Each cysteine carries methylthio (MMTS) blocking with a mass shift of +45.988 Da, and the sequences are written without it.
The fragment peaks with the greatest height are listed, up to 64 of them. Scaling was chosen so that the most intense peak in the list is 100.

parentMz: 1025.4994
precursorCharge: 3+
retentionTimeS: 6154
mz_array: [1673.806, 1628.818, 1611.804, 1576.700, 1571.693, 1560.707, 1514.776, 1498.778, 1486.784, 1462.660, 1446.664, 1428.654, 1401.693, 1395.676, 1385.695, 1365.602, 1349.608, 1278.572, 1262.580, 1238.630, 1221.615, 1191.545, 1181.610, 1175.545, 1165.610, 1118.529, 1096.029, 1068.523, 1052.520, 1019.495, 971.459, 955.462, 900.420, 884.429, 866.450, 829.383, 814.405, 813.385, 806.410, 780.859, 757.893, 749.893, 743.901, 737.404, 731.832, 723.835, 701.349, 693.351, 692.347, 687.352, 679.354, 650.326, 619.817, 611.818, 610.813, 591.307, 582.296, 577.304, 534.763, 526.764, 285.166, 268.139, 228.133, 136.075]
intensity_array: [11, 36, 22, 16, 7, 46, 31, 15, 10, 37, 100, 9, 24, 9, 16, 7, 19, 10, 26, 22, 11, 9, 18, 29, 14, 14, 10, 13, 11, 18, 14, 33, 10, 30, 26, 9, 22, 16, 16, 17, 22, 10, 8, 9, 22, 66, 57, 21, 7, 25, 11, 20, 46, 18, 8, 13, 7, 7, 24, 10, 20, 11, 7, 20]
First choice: QRPGQGLEWIGMIHPNSGSSNYNEKFK
Assignment confidence: 45%
Alternative assignments: QRPGQGLEWIGNINPSNGNANYN(deam)EKFR - 15%; QRPGQGLEWIGNINPSNGNAN(deam)YNEKFR - 10%; something else - 30%
Fragment ions (first sequence): Y immonium = 136.075, b2-NH3 = 268.139, b2 = 285.166, b9++ = 526.764, b11++ = 611.818, b7 = 737.404, b8 = 866.450, y17++ = 955.462, b18-NH3++ = 971.459, precursor-H2O+++ = 1019.495, b9 = 1052.520, y19-H2O++ = 1096.029, b10 = 1165.610, b23++ = 1262.580, y25++ = 1395.676

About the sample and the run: The digestion used trypsin. Measurements were performed with LTQ Orbitrap Elite as the instrument.